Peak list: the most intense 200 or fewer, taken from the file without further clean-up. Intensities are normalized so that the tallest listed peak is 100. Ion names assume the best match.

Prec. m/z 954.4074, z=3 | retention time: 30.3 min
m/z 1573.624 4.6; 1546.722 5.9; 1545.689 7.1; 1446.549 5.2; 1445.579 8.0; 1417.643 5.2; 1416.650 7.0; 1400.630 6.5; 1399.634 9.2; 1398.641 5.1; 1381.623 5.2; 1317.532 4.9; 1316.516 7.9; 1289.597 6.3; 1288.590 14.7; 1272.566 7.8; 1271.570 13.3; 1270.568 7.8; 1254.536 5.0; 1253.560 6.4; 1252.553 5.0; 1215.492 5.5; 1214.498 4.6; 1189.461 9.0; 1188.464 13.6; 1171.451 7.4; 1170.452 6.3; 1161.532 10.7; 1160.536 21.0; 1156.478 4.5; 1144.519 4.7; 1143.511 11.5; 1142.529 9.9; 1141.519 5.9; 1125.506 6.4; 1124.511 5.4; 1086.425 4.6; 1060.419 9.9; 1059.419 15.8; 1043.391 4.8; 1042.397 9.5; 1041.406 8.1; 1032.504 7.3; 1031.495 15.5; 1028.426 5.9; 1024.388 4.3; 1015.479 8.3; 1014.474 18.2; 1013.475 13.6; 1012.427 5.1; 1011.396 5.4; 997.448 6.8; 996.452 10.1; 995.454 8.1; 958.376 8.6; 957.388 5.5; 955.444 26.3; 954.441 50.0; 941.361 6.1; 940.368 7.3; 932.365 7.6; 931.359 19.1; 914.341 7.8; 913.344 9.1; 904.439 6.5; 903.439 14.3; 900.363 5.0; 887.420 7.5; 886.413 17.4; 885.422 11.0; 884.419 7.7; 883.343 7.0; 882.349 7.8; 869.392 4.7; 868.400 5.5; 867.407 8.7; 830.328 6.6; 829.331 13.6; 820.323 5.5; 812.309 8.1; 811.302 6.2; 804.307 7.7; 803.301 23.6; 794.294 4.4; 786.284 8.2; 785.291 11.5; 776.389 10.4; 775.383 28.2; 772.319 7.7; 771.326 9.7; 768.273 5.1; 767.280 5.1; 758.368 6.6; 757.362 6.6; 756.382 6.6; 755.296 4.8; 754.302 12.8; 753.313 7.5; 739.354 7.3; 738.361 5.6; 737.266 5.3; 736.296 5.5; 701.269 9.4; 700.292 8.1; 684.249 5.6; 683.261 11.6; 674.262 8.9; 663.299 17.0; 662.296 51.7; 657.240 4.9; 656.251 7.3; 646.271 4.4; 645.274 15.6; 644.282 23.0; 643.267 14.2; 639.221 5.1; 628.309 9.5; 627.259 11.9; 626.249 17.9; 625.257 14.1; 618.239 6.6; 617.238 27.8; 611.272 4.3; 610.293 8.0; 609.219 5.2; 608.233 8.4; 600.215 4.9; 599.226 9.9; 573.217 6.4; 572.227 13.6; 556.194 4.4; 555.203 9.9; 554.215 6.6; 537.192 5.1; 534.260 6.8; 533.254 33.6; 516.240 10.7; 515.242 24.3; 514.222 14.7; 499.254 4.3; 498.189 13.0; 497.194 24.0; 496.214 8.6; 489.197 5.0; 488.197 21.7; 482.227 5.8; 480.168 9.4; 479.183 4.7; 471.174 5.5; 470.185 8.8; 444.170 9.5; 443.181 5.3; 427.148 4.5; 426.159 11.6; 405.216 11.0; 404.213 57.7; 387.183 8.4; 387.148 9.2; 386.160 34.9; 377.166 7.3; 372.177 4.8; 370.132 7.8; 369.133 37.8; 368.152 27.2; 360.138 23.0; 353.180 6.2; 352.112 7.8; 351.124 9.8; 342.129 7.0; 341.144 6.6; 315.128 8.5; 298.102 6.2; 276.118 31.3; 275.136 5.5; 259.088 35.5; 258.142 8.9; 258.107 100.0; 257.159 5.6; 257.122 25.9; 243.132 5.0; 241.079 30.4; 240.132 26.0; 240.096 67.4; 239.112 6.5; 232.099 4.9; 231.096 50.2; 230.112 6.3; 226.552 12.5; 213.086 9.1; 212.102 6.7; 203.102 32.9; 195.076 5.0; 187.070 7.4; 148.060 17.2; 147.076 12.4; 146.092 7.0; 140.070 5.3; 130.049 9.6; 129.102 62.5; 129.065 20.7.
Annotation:
130.049,y1-H2O
148.060,y1
187.070,EG internal
203.102,a2
213.086,b2-H2O
231.096,b2
232.099,b2+i
240.132,EK-H2O internal
243.132,IE internal
257.122,QQ internal
257.159,KQ internal
258.107,y2-H2O
258.142,EK internal
259.088,y2-NH3
276.118,y2
315.128,QEG internal
342.129,b3-H2O
360.138,b3
372.177,IEE internal
387.148,EEQ internal
387.183,y3-NH3
404.213,y3
405.216,y3+i
444.170,EQEG internal
470.185,b4-H2O
471.174,b4-NH3
488.197,b4
489.197,b4+i
514.222,QQEQ internal
515.242,y4-H2O
533.254,y4
534.260,y4+i
599.226,b5-H2O
600.215,b5-NH3
617.238,b5
618.239,b5+i
644.282,y5-H2O
645.274,y5-NH3
646.271,y5-NH3+i
656.251,b6-H2O
662.296,y5
663.299,y5+i
674.262,b6
757.362,y6-H2O
758.368,y6-H2O+i
775.383,y6
776.389,y6+i
785.291,b7-H2O
803.301,b7
804.307,b7+i
885.422,y7-H2O
886.413,y7-NH3
887.420,y7-NH3+i
903.439,y7
904.439,y7+i
913.344,b8-H2O
914.341,b8-H2O+i
931.359,b8
932.365,b8+i
1014.474,y8-NH3
1015.479,y8-NH3+i
1031.495,y8
1032.504,y8+i
1041.406,b9-H2O
1042.397,b9-NH3
1059.419,b9
1060.419,b9+i
1142.529,y9-H2O
1143.511,y9-NH3
1144.519,y9-NH3+i
1160.536,y9
1161.532,y9+i
1170.452,b10-H2O
1171.451,b10-H2O+i
1188.464,b10
1189.461,b10+i
1271.570,y10-NH3
1272.566,y10-NH3+i
1288.590,y10
1289.597,y10+i
1316.516,b11
1398.641,y11-H2O
1399.634,y11-NH3
1400.630,y11-NH3+i
1416.650,y11
1417.643,y11+i
1545.689,y12
1573.624,b13
First choice: TEEQEGEQQEQEQQEQQIEEKQE
Reliability: almost certain
Modifications: none
Calculated mass: 2860.2119 Da
Precursor mass error: -4.0 ppm
Bond coverage: 21 of 22
Source protein: RNA-binding protein Hfq (hfq, H9UAF6)
Measured neutral mass: 2860.200 Da
Order taken from the database: T1-E2

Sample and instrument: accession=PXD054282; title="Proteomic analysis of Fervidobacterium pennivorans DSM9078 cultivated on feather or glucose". Sample from Fervidobacterium pennivorans DSM 9078. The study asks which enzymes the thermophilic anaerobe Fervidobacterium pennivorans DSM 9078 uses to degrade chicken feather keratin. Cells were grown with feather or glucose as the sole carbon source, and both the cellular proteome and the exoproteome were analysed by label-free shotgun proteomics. The sample: strain: DSM 9078; genome: CP003260. Proteins were proteolysed with trypsin. The instrument in this experiment was Orbitrap Exploris 480.